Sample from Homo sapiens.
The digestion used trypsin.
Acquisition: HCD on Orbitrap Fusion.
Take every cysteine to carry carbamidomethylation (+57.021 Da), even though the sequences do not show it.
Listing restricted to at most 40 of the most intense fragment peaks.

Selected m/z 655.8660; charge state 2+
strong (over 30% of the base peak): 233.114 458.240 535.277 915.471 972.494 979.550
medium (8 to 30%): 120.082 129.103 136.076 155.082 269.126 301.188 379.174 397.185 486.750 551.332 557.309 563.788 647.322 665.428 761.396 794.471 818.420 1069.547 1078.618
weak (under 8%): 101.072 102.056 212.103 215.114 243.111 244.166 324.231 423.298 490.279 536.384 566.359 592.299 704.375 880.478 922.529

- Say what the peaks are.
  {"imm(Q)": 101.072, "imm(E)": 102.056, "y2": 233.114, "b4": 423.298, "b5": 536.384, "b6": 665.428, "b7": 794.471, "b8": 922.529, "b9": 979.550, "b10": 1078.618}

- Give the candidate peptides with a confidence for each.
  VPLLLEEQGVVD [high]

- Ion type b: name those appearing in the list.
  b4, b5, b6, b7, b8, b9 and b10.

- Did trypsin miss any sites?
  Missed cleavages: none.